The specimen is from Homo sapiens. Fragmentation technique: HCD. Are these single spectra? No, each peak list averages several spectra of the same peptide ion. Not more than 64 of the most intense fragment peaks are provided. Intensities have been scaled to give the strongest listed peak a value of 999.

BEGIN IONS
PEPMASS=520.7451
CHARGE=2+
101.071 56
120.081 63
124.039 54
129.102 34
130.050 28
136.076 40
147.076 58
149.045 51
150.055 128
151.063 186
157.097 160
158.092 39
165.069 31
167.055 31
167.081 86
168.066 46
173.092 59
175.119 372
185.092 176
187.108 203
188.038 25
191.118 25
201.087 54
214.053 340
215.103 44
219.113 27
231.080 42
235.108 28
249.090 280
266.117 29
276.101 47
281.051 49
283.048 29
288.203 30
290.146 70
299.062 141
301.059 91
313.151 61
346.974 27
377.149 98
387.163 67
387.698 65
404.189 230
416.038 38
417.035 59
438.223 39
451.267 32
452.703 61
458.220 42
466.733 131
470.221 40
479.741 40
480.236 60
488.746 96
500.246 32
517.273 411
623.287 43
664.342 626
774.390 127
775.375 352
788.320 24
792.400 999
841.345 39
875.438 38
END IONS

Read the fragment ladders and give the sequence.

With a charge of 2+, the precursor at m/z 520.7451 amounts to 1039.476 Da as a neutral molecule.

y series from the C-terminal end, starting value H2O + H+ (19.018):
y1 175.119: +156.101 = R
y2 290.146: +115.027 = D
y3 404.189: +114.043 = N
y4 517.273: +113.084 = L/I
y5 664.342: +147.069 = F
y6 792.400: +128.058 = Q
Last y -> MH+ (whole peptide): 248.08 = a gap that fits M(+15.99) + T (order open)

Reading from the N-terminal end, the b series starts at a proton (1.007):
b2 249.090: +248.083 = a gap that fits M(+15.99) + T (order open)
b3 377.149: +128.059 = Q

That gives {248.083}QFLNDR; these steps do not settle the rest. Read L as L or I.

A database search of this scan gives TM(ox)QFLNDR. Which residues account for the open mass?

248.083 Da is TM(ox), whose residues add up to 248.083.
Peptide mass: 1039.476 Da (calculated).

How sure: confident
Assigned peaks: 792.400 [y6] | 664.342 [y5] | 517.273 [y4] | 175.119 [y1] | 775.375 [y6-NH3] | 249.090 [b2] | 404.189 [y3] | 185.092 [b2-CH4SO] | 774.390 [y6-H2O] | 377.149 [b3] | 488.746 [precursor-CH4SO++] | 290.146 [y2] | 387.163 [y3-NH3] | 387.698 [y6-H2O++] | 120.081 [F immonium] | 313.151 [b3-CH4SO] | 101.071 [Q immonium] | 276.101 [int(M(ox)Q)] | 231.080 [b2-H2O] | 470.221 [y7++] | 158.092 [y1-NH3] | 438.223 [y7-CH4SO++] | 875.438 [y7-CH4SO] | 500.246 [y4-NH3]